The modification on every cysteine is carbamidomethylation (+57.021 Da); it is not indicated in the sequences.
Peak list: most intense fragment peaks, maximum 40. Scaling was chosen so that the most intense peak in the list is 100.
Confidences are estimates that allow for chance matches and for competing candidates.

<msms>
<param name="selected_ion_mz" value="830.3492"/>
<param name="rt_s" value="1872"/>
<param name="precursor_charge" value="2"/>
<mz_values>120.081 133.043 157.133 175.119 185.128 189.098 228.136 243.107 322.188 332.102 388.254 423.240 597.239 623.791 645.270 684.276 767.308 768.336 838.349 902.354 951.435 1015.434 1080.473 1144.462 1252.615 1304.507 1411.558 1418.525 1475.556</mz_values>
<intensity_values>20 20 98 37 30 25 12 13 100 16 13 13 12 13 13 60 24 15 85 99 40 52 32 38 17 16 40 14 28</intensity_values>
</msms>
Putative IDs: {"ALGGGCELAM[Oxidation]SCDFR": 0.99}
Mods: oxidation on M10; Theoretical neutral mass: 1658.6851 Da; Bonds covered: 10 of 14; Measured neutral mass: 1658.684 Da
Peaks accounted for:
m/z 120.081: imm(F)
m/z 133.043: imm(C(cam))
m/z 157.133: a2
m/z 175.119: y1
m/z 185.128: b2
m/z 228.136: internal LGG
m/z 322.188: y2
m/z 332.102: internal GGGC
m/z 597.239: y4
m/z 645.270: b7
m/z 684.276: y5
m/z 767.308: y6-CH4SO
m/z 838.349: y7-CH4SO
m/z 902.354: y7
m/z 951.435: y8-CH4SO
m/z 1015.434: y8
m/z 1080.473: y9-CH4SO
m/z 1144.462: y9
m/z 1304.507: y10
m/z 1418.525: y12
m/z 1475.556: y13

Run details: Digestion was done with trypsin. The spectra come from Q Exactive HF, and fragmentation was by HCD.